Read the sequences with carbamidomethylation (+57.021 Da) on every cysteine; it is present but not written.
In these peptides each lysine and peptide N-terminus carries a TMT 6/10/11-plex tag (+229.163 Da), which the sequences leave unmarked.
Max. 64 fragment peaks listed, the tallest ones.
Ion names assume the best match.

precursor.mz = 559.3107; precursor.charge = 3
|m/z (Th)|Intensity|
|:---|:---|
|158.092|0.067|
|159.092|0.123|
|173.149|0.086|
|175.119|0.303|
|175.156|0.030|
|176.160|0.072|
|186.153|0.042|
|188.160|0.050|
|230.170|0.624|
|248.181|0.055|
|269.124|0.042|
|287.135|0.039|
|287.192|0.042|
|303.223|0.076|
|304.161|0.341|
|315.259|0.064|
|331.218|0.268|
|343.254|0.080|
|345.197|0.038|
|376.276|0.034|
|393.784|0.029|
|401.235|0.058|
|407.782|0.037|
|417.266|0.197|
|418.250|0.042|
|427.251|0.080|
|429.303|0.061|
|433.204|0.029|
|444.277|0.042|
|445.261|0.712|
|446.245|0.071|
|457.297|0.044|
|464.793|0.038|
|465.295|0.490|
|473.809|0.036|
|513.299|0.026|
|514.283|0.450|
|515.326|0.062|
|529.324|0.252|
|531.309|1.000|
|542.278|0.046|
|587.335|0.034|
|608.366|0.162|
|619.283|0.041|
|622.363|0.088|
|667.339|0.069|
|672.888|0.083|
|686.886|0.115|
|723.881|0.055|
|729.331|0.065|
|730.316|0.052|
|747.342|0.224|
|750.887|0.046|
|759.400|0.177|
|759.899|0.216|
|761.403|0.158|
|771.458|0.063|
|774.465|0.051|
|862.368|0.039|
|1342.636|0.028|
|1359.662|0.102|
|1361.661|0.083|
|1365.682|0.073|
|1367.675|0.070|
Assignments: y1 (175.12); y2 (304.16); y3 (433.20); y4 (619.28); y5 (747.34); y6 (862.37); y8^2+ (667.34); b1 (343.25); b2 (457.30); b3^2+ (407.78); b4^2+ (465.30); b5^2+ (529.32); b6^2+ (622.36); b7^2+ (686.89); y1-NH3 (158.09); y2-NH3 (287.14); y5-H2O (729.33); y5-NH3 (730.32); a1 (315.26); a2 (429.30); NKD internal (587.34); imm(W) (159.09); tag ion (230.17)
Possible identities: {"LNKDQWEER": "very high, 99%"}
Modified residues: only the fixed ones; Chemical formula: C68[13C]8H120N18[15N]2O22; Explained intensity: 39%; Bond coverage: 8 of 8; From protein: Moesin (Msn, O35763); Residues: 163-171; Organism: Rattus norvegicus; Measured neutral mass: 1674.910 Da

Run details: This sample is of Rattus norvegicus origin. Recorded for this sample: material: whole brain. Proteins were cut into peptides with trypsin. Instrument used: Orbitrap Fusion. Fragmentation used: HCD.